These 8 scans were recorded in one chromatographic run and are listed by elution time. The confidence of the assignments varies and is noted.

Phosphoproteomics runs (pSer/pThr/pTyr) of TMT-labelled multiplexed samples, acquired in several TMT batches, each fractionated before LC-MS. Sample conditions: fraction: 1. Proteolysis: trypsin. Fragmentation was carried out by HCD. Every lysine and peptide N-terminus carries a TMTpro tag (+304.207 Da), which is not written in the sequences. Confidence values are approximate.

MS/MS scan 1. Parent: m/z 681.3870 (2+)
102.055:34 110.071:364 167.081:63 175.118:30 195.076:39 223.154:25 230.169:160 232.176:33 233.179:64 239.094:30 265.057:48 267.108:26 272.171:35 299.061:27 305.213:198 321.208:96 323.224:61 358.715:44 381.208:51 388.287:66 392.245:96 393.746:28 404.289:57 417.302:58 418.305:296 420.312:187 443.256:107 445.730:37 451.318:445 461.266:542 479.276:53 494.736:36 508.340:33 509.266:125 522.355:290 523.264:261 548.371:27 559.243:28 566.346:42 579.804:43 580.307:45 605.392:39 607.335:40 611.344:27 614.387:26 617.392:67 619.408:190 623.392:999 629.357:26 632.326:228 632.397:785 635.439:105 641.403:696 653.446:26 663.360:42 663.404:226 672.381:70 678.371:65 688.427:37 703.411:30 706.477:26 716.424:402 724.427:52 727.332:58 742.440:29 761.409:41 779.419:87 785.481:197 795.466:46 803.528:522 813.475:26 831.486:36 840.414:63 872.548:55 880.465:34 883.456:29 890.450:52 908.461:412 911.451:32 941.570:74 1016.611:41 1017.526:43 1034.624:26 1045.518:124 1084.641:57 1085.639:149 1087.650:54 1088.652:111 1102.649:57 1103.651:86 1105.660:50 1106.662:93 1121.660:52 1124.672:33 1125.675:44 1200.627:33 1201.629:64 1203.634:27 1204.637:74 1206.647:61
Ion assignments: 451.318 = y1 +K | 522.355 = y2 +A | 635.439 = y3 +L | 706.477 = y4 +A | 803.528 = y5 +P | 392.245 = b1 +S | 559.243 = b2 +S[+79.9663] | 727.332 = b4 +PA | 840.414 = b5 +L | 911.451 = b6 +A | 872.548 = y6-98 | 461.266 = b2-98 | 629.357 = b4-98 | 742.440 = b5-98 | 813.475 = b6-98 | 883.456 = a6 | 632.397 = precursor-98^2 | 672.381 = precursor-18^2 | 305.213 = tag ion
Peptide: SS[+79.9663]PALAK
Probability correct: 99%
Cleavages seen: 6 of 6 | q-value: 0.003 | Neutral mass: 1360.759 Da

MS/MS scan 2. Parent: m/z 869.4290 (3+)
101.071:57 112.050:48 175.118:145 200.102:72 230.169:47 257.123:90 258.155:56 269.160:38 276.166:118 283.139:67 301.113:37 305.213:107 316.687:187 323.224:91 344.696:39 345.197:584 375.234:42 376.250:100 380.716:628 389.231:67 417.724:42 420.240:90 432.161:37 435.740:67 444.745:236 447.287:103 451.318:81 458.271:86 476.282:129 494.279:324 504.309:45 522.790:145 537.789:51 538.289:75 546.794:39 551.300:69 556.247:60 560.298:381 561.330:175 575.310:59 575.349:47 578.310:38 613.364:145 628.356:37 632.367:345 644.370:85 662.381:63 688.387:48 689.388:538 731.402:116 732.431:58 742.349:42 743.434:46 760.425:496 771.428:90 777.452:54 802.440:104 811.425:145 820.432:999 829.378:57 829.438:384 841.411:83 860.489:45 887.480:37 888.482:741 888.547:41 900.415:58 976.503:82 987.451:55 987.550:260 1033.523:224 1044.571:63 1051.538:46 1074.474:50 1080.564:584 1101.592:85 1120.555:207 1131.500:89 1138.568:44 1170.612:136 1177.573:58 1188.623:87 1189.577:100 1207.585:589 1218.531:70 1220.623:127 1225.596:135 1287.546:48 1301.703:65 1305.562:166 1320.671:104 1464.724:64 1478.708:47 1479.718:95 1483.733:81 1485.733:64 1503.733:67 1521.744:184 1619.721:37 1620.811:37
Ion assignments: 175.118 = y1 +R | 276.166 = y2 +T | 375.234 = y3 +V | 476.282 = y4 +T | 575.349 = y5 +V | 742.349 = y6 +S[+79.9663] | 829.378 = y7 +S | 900.415 = y8 +A | 987.451 = y9 +S | 1074.474 = y10 +S | 1131.500 = y11 +G | 1218.531 = y12 +S | 1305.562 = y13 +S | 1619.721 = y17 | 376.250 = b1 +A | 447.287 = b2 +A | 504.309 = b3 +G | 561.330 = b4 +G | 632.367 = b5 +A | 689.388 = b6 +G | 760.425 = b7 +A | 888.482 = b8 +Q | 987.550 = b9 +V | 1044.571 = b10 +G | 1101.592 = b11 +G | 1188.623 = b12 +S | 1301.703 = b13 +I | 258.155 = y2-18 | 458.271 = y4-18 | 644.370 = y6-98 | 731.402 = y7-98 | 802.440 = y8-98 | 976.503 = y10-98 | 1033.523 = y11-98 | 1120.555 = y12-98 | 1207.585 = y13-98 | 1287.546 = y13-18 | 1320.671 = y14-98 | 1464.724 = y16-98 | 1521.744 = y17-98 | 1620.811 = y18-98 | 1170.612 = b12-18 | 732.431 = a7 | 860.489 = a8 | 200.102 = internal-AQ | 257.123 = internal-GAQ | 101.071 = immonium Q | 305.213 = tag ion
Peptide: AAGGAGAQVGGSISSGSSASS[+79.9663]VTVTR
Probability correct: 65%
Next best: AAGGAGAQVGGSISSGSSAS[+79.9663]SVTVTR (confidence 30%)
Neutral mass: 2605.265 Da

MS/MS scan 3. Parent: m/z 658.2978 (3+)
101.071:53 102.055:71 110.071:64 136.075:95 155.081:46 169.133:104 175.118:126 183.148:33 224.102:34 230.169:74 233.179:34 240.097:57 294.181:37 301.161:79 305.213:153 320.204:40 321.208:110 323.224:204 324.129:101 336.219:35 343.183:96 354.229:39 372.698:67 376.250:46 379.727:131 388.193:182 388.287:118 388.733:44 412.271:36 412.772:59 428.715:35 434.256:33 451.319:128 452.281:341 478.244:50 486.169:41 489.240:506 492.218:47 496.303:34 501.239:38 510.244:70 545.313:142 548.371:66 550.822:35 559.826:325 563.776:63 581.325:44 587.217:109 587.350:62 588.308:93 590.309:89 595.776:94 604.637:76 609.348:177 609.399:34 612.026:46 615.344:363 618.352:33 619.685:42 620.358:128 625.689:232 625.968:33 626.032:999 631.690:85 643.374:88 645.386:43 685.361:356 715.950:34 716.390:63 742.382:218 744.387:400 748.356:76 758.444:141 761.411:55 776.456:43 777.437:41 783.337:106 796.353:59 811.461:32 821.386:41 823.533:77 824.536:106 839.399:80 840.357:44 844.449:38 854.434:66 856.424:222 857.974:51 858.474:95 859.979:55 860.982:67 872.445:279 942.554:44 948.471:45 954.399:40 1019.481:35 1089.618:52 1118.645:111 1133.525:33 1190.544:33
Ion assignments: 175.118 = y1 +R | 486.169 = y4 +SGS[+79.9663] | 587.217 = y5 +T | 783.337 = y7 +PV | 840.357 = y8 +G | 954.399 = y9 +N | 452.281 = b1 +F | 615.344 = b2 +Y | 744.387 = b3 +E | 872.445 = b4 +Q | 1019.481 = b5 +M[+15.9949] | 1133.525 = b6 +N | 1190.544 = b7 +G | 301.161 = y3-98 | 388.193 = y4-98 | 489.240 = y5-98 | 588.308 = y6-98 | 685.361 = y7-98 | 343.183 = y7-98^2 | 742.382 = y8-98 | 856.424 = y9-98 | 428.715 = y9-98^2 | 854.434 = b4-18 | 587.350 = a2 | 716.390 = a3 | 844.449 = a4 | 101.071 = immonium Q | 102.055 = immonium E | 136.075 = immonium Y | 305.213 = tag ion
Peptide: FYEQM[+15.9949]NGPVTSGS[+79.9663]R
Probability correct: 90%
Next best: FYEQM[+15.9949]NGPVTS[+79.9663]GSR (confidence 5%)
Cleavages seen: 10 of 13 | Neutral mass: 1971.872 Da

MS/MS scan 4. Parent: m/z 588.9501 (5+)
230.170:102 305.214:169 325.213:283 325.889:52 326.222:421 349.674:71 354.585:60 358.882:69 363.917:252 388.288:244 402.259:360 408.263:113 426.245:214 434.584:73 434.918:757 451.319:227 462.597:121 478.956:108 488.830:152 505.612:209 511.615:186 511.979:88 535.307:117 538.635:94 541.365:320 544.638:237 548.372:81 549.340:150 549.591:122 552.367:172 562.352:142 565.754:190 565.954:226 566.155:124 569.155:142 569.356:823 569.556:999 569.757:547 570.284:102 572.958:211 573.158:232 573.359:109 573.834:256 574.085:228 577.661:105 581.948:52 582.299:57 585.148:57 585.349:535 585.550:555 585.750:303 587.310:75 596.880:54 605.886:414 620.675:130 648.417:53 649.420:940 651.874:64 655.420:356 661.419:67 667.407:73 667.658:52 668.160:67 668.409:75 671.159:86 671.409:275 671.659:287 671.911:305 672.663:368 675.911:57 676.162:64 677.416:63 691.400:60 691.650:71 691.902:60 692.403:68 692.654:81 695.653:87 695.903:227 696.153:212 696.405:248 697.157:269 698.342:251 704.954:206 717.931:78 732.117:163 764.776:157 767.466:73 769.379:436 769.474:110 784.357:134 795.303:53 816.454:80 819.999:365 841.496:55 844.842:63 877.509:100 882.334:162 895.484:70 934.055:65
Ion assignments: 451.319 = y1 +K | 552.367 = y2 +T | 649.420 = y3 +P | 325.213 = y3^2 | 541.365 = y4^2 +K | 605.886 = y5^2 +E | 655.420 = y6^2 +V | 704.954 = y7^2 +V | 769.474 = y8^2 +E | 819.999 = y9^2 +T | 877.509 = y10^2 +D | 585.349 = y10^3 | 934.055 = y11^2 +L | 358.882 = b3^3 +RKT[+79.9663] | 651.874 = b5^2 +LD | 434.918 = b5^3 | 511.615 = b7^3 +TE | 816.454 = b8^2 +V | 544.638 = b8^3 | 577.661 = b9^3 +V | 620.675 = b10^3 +E | 764.776 = b11^3 +K | 596.880 = y5-18^2 | 488.830 = b3-98^2 | 717.931 = b7-98^2 | 767.466 = b8-98^2 | 569.356 = precursor-98^5 | 585.550 = precursor-17^5 | 661.419 = internal-VEK | 305.214 = tag ion | 569.556 = precursor-98^5 iso1 | 569.757 = precursor-98^5 iso2 | 585.750 = precursor-17^5 iso1
Peptide: RKT[+79.9663]LDTEVVEKPTK
Probability correct: 50%
Neutral mass: 2939.714 Da

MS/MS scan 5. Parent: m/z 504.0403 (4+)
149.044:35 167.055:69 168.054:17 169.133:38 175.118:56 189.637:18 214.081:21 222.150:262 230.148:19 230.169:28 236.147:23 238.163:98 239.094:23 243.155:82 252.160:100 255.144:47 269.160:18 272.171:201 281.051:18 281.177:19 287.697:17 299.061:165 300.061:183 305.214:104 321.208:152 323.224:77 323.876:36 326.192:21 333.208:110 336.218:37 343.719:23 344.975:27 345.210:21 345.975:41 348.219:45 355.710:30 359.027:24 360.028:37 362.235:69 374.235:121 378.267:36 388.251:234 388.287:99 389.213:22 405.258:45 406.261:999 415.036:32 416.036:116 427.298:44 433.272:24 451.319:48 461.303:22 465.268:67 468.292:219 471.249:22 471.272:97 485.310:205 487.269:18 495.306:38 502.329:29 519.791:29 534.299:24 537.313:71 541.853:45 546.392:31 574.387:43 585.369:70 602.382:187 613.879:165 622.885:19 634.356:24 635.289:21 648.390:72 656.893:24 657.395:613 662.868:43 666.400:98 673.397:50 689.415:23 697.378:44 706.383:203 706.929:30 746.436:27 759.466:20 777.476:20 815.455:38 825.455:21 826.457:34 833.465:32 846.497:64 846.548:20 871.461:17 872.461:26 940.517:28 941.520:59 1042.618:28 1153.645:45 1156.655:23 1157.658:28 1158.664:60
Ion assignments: 175.118 = y1 +R | 272.171 = y2 +P | 468.292 = y4 +PV | 635.289 = y5 +S[+79.9663] | 534.299 = y6^2 +K | 634.356 = y8^2 +SL | 662.868 = y9^2 +G | 706.383 = y10^2 +S | 406.261 = b1 +T | 602.382 = b3 +PV | 689.415 = b4 +S | 746.436 = b5 +G | 833.465 = b6 +S | 255.144 = y2-17 | 537.313 = y5-98 | 269.160 = y5-98^2 | 541.853 = y7-98^2 | 585.369 = y8-98^2 | 613.879 = y9-98^2 | 657.395 = y10-98^2 | 697.378 = y10-18^2 | 706.929 = y11-98^2 | 815.455 = b6-18 | 378.267 = a1 | 574.387 = a3 | 546.392 = internal-LK | 305.214 = tag ion
Peptide: TPVSGSLKS[+79.9663]PVPR
Probability correct: 99%
Cleavages seen: 10 of 12 | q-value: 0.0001 | Neutral mass: 2012.132 Da

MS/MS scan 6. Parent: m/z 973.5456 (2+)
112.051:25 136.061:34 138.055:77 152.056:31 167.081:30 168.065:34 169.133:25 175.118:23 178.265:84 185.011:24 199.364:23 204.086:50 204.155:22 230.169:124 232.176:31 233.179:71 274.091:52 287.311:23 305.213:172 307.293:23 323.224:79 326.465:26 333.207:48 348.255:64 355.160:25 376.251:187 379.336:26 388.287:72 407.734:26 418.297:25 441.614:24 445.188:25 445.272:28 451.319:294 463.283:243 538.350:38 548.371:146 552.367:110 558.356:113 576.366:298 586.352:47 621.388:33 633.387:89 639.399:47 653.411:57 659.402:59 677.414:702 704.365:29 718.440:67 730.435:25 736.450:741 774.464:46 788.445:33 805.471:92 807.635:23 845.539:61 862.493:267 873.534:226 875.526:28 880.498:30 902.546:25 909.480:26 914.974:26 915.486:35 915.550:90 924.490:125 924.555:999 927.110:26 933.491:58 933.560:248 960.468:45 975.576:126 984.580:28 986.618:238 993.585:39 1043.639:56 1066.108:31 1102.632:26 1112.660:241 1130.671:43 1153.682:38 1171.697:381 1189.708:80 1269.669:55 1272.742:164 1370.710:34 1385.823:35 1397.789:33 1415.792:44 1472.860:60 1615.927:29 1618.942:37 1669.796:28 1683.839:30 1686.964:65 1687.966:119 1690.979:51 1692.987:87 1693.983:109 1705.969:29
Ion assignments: 451.319 = y1 +K | 552.367 = y2 +T | 639.399 = y3 +S | 736.450 = y4 +P | 960.468 = y6 +GS[+79.9663] | 1269.669 = y9 +PVL | 1370.710 = y10 +T | 376.251 = b1 +A | 463.283 = b2 +S | 576.366 = b3 +I | 677.414 = b4 +T | 774.464 = b5 +P | 873.534 = b6 +V | 986.618 = b7 +L | 1043.639 = b8 +G | 621.388 = y3-18 | 718.440 = y4-18 | 805.471 = y5-98 | 862.493 = y6-98 | 975.576 = y7-98 | 1171.697 = y9-98 | 586.352 = y9-98^2 | 1272.742 = y10-98 | 1385.823 = y11-98 | 1472.860 = y12-98 | 445.272 = b2-18 | 558.356 = b3-18 | 659.402 = b4-18 | 1112.660 = b9-98 | 1397.789 = b12-98 | 348.255 = a1 | 548.371 = a3 | 845.539 = a6 | 924.555 = precursor-98^2 | 305.213 = tag ion
Peptide: ASITPVLGS[+79.9663]PSTK
Probability correct: 99%
Cleavages seen: 12 of 12 | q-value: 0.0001 | Neutral mass: 1945.077 Da

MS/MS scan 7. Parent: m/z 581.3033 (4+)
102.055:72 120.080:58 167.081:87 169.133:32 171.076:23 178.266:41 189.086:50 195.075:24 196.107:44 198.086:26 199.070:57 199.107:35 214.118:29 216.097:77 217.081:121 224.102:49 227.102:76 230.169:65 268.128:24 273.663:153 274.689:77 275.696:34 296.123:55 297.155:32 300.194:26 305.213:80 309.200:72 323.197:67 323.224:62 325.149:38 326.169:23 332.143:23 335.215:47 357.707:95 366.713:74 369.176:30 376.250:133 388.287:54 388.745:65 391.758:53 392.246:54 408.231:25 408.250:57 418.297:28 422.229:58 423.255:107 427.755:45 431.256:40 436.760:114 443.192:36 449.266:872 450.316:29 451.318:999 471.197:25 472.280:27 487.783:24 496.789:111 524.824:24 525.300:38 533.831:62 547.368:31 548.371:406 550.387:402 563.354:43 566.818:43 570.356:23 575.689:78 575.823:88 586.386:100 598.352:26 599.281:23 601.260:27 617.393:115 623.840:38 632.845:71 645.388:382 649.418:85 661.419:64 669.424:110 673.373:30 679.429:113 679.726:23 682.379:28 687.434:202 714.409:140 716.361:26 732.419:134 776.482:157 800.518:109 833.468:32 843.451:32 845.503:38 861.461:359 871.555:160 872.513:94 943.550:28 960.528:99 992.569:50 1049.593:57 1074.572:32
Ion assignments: 451.318 = y1 +K | 550.387 = y2 +V | 275.696 = y2^2 | 679.429 = y3 +E | 776.482 = y4 +P | 388.745 = y4^2 | 392.246 = b1 +S | 449.266 = b2 +G | 645.388 = b4 +PV | 732.419 = b5 +S | 861.461 = b6 +E | 960.528 = b7 +V | 1074.572 = b8 +N | 661.419 = y3-18 | 845.503 = y5-98 | 423.255 = y5-98^2 | 992.569 = y6-98 | 496.789 = y6-98^2 | 1049.593 = y7-98 | 525.300 = y7-98^2 | 575.823 = y8-98^2 | 632.845 = y9-98^2 | 682.379 = y10-98^2 | 431.256 = b2-18 | 714.409 = b5-18 | 843.451 = b6-18 | 617.393 = a4 | 833.468 = a6 | 189.086 = internal-SE-28 | 198.086 = internal-NT-18 | 199.070 = internal-SE-18 | 199.107 = internal-PE-28 | 214.118 = internal-VN | 216.097 = internal-NT | 217.081 = internal-SE | 227.102 = internal-PE | 326.169 = internal-PEV | 102.055 = immonium E | 120.080 = immonium F | 305.213 = tag ion
Peptide: SGPVSEVNTGFS[+79.9663]PEVK
Probability correct: 99%
Cleavages seen: 11 of 15 | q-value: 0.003 | Neutral mass: 2321.184 Da

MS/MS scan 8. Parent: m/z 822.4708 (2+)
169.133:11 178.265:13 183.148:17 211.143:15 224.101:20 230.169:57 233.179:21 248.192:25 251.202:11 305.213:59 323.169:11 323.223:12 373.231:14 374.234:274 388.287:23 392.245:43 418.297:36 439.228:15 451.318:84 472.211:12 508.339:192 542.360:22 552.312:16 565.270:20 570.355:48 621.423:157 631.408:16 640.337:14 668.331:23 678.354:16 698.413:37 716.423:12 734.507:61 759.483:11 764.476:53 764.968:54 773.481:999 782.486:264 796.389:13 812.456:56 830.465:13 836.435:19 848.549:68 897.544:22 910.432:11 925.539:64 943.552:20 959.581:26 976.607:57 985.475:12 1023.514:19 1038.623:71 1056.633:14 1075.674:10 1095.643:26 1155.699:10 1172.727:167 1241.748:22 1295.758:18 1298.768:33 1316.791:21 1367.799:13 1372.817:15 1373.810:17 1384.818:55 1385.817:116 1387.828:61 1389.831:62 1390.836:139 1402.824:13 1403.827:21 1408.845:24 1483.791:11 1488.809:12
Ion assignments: 451.318 = y1 +K | 508.339 = y2 +G | 621.423 = y3 +L | 734.507 = y4 +I | 848.549 = y5 +N | 976.607 = y6 +Q | 1075.674 = y7 +V | 1172.727 = y8 +P | 472.211 = b1 +S[+79.9663] | 668.331 = b3 +PV | 796.389 = b4 +Q | 910.432 = b5 +N | 1023.514 = b6 +I | 959.581 = y6-17 | 1155.699 = y8-17 | 570.355 = b3-98 | 698.413 = b4-98 | 812.456 = b5-98 | 925.539 = b6-98 | 1038.623 = b7-98 | 1095.643 = b8-98 | 640.337 = a3 | 773.481 = precursor-98^2 | 439.228 = internal-PVQN | 552.312 = internal-PVQNI | 305.213 = tag ion
Peptide: S[+79.9663]PVQNILGK
Probability correct: 99%
Cleavages seen: 8 of 8 | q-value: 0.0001 | Neutral mass: 1642.927 Da